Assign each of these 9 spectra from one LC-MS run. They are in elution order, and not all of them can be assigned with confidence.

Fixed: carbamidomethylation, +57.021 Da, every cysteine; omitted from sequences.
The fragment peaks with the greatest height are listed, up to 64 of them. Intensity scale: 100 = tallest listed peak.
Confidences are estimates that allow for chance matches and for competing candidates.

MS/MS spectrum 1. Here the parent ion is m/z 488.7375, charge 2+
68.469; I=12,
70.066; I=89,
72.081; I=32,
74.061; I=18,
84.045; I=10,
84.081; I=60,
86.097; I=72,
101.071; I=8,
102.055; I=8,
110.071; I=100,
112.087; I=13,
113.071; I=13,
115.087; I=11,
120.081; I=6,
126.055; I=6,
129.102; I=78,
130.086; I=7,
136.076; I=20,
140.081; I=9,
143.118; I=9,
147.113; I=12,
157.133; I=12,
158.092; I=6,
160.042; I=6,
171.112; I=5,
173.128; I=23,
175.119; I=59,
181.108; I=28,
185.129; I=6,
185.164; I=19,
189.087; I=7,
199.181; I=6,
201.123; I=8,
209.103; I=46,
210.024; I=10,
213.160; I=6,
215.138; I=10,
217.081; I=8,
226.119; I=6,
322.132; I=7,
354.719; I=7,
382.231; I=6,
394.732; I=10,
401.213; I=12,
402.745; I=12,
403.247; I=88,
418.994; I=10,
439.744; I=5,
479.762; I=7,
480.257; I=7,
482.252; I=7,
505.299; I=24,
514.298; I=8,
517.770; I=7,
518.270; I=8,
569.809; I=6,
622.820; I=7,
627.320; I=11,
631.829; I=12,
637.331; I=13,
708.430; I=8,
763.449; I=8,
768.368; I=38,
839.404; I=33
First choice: HAMAVYER (confidence 0.99)
Chemical formula: C42H65N13O12S; Bonds covered: 4 of 7; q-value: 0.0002; Measured neutral mass: 975.460 Da
Fragment assignments: 175.119 y1; 637.331 y5; 768.368 y6; 839.404 y7; 209.103 b2; 158.092 y1-NH3; 322.132 b3-H2O; 181.108 a2; 72.081 immonium V; 84.045 immonium E-H2O; 102.055 immonium E; 110.071 immonium H; 112.087 immonium R-NH3; 136.076 immonium Y

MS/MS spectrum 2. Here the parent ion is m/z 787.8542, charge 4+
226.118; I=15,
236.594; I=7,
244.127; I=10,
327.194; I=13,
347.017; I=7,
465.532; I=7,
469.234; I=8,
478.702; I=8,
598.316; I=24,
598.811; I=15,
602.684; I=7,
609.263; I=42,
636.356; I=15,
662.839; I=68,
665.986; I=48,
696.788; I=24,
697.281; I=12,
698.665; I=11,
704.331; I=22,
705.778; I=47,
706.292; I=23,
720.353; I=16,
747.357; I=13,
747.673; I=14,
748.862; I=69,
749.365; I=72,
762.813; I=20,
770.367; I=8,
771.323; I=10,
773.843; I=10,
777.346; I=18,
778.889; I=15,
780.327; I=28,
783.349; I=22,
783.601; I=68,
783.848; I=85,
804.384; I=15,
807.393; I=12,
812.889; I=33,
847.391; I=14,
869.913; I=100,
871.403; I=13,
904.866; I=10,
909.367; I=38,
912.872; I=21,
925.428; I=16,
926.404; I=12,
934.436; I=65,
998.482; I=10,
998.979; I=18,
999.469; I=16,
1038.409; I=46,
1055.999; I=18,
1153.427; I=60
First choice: [Gln->pyro-Glu]-QPREDGNEEDKENQGDETQGQQPPQRR (confidence 0.99)
Chemical formula: C124H194N44O53; Bonds covered: 13 of 26; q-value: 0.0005; Measured neutral mass: 3147.388 Da
Fragment assignments: 327.194 y5 2+; 598.316 y10 2+; 662.839 y11 2+; 720.353 y12 2+; 748.862 y13 2+; 812.889 y14 2+; 869.913 y15 2+; 934.436 y16 2+; 998.482 y17 2+; 665.986 y17 3+; 1055.999 y18 2+; 704.331 y18 3+; 747.357 y19 3+; 847.391 y22 3+; 609.263 b5; 780.327 b7; 909.367 b8; 1038.409 b9; 1153.427 b10; 762.813 b13 2+; 912.872 b16 2+; 636.356 y5-NH3; 804.384 y14-NH3 2+; 925.428 y16-H2O 2+; 696.788 b12-H2O 2+; 697.281 b12-NH3 2+; 783.349 precursor-H2O 4+; 783.601 precursor-NH3 4+; 226.118 int. QP; 244.127 int. DK; 749.365 y13 2+ 13C; 783.848 precursor-NH3 4+ 13C; 998.979 y17 2+ 13C

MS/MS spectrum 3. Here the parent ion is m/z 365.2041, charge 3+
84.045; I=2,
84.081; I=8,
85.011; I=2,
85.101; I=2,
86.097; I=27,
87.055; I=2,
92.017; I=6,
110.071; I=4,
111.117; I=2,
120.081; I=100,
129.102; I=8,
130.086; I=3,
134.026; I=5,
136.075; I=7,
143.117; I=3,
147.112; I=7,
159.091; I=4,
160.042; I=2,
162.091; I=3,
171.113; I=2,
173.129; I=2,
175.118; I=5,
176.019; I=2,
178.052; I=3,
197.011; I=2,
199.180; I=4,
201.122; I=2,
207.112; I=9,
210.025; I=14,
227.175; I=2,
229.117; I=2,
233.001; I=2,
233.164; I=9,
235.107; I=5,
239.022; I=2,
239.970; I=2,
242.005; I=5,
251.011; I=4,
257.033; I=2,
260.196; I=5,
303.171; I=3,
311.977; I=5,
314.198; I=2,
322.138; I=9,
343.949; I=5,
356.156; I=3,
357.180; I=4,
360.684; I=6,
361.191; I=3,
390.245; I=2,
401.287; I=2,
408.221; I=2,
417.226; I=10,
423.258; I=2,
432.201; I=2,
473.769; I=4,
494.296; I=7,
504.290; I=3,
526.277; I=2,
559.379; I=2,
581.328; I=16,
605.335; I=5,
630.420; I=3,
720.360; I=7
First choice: FLLDTNKSR (confidence 0.99)
Chemical formula: C48H80N14O15; Bonds covered: 7 of 8; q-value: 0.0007; Measured neutral mass: 1092.590 Da
Fragment assignments: 175.118 y1; 390.245 y3; 504.290 y4; 605.335 y5; 303.171 y5 2+; 720.360 y6; 360.684 y6 2+; 417.226 y7 2+; 473.769 y8 2+; 408.221 b7-NH3 2+; 233.164 a2; 199.180 int. LL-CO; 201.122 int. LD-CO; 227.175 int. LL; 229.117 int. LD; 84.081 immonium K-NH3; 86.097 immonium L/I; 87.055 immonium N; 120.081 immonium F

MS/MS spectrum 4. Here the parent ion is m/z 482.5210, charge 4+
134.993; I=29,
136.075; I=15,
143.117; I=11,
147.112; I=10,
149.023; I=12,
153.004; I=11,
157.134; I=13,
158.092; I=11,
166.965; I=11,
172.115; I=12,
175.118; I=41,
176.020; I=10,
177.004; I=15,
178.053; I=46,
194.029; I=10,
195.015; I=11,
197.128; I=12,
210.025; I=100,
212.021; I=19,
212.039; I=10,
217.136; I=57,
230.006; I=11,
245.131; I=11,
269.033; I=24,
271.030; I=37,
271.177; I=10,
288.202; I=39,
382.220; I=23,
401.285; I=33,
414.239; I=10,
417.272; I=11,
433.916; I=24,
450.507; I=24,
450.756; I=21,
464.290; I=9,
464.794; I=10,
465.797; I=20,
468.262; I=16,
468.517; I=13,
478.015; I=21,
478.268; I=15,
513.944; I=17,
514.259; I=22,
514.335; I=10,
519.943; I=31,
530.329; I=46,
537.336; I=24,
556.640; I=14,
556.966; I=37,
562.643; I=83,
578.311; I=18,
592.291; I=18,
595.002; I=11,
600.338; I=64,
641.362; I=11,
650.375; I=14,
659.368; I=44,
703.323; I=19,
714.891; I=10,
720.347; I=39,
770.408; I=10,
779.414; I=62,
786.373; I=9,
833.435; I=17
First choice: GALKEEQRDKLEEILR (confidence 0.99)
Chemical formula: C82H143N25O28; Bonds covered: 13 of 15; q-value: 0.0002; Measured neutral mass: 1926.055 Da
Fragment assignments: 175.118 y1; 288.202 y2; 401.285 y3; 530.329 y4; 659.368 y5; 650.375 y10 2+; 433.916 y10 3+; 714.891 y11 2+; 779.414 y12 2+; 519.943 y12 3+; 562.643 y13 3+; 600.338 y14 3+; 450.507 y14 4+; 468.262 y15 4+; 514.259 b9 2+; 578.311 b10 2+; 158.092 y1-NH3; 271.177 y2-NH3; 641.362 y5-H2O; 770.408 y12-H2O 2+; 478.015 precursor-H2O 4+; 478.268 precursor-NH3 4+; 450.756 y14 4+ 13C; 468.517 y15 4+ 13C

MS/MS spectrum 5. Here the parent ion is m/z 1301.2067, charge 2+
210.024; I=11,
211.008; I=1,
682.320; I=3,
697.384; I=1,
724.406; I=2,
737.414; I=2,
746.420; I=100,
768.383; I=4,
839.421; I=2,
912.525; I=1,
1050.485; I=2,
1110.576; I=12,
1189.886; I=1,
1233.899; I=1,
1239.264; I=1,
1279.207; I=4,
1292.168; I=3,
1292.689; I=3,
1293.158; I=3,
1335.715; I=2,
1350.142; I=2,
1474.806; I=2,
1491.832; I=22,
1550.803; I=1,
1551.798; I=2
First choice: TAVAPSAVNLADPRTPTAPAVNLAGAR (confidence 0.60)
Measured neutral mass: 2600.399 Da
Fragment assignments: 1491.832 y15; 746.420 y15 2+; 697.384 b8; 1110.576 b12; 1474.806 y15-NH3; 737.414 y15-H2O 2+; 1292.689 precursor-NH3 2+

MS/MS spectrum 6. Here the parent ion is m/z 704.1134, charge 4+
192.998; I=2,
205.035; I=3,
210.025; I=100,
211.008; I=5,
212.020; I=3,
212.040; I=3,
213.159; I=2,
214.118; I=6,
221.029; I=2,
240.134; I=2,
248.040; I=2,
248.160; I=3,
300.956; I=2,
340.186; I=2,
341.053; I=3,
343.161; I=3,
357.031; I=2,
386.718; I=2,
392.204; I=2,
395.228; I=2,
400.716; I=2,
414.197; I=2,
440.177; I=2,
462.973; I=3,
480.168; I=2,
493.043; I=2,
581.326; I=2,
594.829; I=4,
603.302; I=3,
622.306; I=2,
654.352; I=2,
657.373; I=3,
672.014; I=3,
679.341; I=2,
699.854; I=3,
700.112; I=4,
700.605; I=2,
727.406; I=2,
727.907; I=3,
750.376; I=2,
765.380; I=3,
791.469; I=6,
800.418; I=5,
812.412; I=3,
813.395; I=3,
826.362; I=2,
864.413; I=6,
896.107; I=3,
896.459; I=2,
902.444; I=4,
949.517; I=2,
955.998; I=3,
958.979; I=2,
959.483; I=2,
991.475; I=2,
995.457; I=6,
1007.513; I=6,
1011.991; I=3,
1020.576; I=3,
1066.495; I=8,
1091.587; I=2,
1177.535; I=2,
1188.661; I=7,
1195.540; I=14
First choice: KGTGKEQAPLEMSMHPAASAPLSVFTK (confidence 0.90)
Chemical formula: C123H201N33O38S2; Bonds covered: 11 of 26; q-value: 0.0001; Measured neutral mass: 2812.424 Da
Fragment assignments: 248.160 y2; 395.228 y3; 581.326 y5; 791.469 y7; 949.517 y9; 1020.576 y10; 1188.661 y12; 594.829 y12 2+; 902.444 y17 2+; 958.979 y18 2+; 1007.513 y19 2+; 672.014 y19 3+; 800.418 b8; 400.716 b8 2+; 679.341 b13 2+; 813.395 b15 2+; 622.306 b18 3+; 1011.991 b20 2+; 654.352 y13-H2O 2+; 392.204 b8-NH3 2+; 699.854 precursor-NH3 4+; 240.134 int. PAA; 340.186 int. PLE; 959.483 y18 2+ 13C

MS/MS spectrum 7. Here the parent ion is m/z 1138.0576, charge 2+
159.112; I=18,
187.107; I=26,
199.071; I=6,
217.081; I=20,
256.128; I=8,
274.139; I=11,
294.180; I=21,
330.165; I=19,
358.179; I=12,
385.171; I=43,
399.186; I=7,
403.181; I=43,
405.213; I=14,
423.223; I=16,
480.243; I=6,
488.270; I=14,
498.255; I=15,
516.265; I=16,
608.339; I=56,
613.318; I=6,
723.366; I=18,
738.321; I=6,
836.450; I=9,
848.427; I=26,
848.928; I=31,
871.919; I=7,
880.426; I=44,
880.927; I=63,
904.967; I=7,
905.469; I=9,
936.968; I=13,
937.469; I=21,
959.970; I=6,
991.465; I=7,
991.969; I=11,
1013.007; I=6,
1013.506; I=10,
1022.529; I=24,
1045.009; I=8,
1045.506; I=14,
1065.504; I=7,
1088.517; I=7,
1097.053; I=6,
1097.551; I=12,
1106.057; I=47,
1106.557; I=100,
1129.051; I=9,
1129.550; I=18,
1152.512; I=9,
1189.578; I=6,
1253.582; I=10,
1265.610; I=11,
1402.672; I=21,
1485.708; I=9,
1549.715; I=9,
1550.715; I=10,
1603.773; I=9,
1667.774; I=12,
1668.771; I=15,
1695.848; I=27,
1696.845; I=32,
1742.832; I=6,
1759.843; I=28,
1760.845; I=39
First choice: not identified
Measured neutral mass: 2274.101 Da

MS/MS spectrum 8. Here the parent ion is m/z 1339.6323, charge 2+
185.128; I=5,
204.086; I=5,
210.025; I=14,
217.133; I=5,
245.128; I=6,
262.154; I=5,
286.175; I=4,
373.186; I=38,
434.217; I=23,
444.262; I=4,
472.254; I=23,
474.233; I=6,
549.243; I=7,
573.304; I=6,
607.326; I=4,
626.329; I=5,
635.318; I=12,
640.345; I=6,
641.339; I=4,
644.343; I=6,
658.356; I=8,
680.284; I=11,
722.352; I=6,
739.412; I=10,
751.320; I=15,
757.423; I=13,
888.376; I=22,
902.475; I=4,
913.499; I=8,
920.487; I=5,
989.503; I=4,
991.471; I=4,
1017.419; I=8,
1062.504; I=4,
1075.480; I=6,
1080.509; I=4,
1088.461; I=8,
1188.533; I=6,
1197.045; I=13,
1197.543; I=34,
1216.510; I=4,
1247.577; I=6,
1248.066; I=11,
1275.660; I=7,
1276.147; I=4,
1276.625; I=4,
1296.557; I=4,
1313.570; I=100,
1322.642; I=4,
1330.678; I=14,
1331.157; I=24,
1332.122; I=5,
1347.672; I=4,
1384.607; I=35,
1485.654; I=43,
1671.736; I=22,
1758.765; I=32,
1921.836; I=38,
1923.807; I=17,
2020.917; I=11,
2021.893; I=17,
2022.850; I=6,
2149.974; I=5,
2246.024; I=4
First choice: IATPFQVYSWTAPQAEHAMDCVR (confidence 0.99)
Chemical formula: C119H176N32O35S2; Bonds covered: 17 of 22; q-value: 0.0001; Measured neutral mass: 2677.250 Da
Fragment assignments: 434.217 y3; 549.243 y4; 680.284 y5; 751.320 y6; 888.376 y7; 1017.419 y8; 1088.461 y9; 1216.510 y10; 1313.570 y11; 1384.607 y12; 1485.654 y13; 1671.736 y14; 1758.765 y15; 1921.836 y16; 2020.917 y17; 1197.045 y20 2+; 1247.577 y21 2+; 185.128 b2; 286.175 b3; 658.356 b6; 757.423 b7; 920.487 b8; 1296.557 y11-NH3; 1188.533 y20-NH3 2+; 640.345 b6-H2O; 739.412 b7-H2O; 902.475 b8-H2O; 989.503 b9-H2O; 1276.625 b11-H2O; 1347.672 b12-H2O; 991.471 b18-NH3 2+; 217.133 int. PF-CO; 245.128 int. PF; 373.186 int. PFQ; 472.254 int. PFQV; 474.233 int. TPFQ; 635.318 int. PFQVY; 722.352 int. PFQVYS; 1197.543 y20 2+ 13C

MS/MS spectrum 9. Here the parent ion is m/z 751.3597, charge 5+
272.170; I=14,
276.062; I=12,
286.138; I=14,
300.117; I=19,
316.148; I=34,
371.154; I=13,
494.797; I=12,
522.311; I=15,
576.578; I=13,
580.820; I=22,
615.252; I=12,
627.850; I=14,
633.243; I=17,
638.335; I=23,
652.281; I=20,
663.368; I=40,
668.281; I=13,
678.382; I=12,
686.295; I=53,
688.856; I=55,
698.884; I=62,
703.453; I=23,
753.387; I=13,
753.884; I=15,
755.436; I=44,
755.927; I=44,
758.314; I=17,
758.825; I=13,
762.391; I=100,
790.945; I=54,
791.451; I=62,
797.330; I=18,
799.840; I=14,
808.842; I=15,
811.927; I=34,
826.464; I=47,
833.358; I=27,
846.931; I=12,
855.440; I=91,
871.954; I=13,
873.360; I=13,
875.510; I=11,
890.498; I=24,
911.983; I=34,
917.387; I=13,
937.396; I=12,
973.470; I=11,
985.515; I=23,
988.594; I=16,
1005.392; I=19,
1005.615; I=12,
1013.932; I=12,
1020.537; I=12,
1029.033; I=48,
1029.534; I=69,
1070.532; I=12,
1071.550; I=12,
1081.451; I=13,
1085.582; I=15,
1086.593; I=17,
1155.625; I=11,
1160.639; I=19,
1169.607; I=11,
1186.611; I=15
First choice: none found
Measured neutral mass: 3751.762 Da

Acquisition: Organisms in this study: Homo sapiens and Mus musculus. Proteins were cut into peptides with trypsin. For these measurements the instrument was Q Exactive.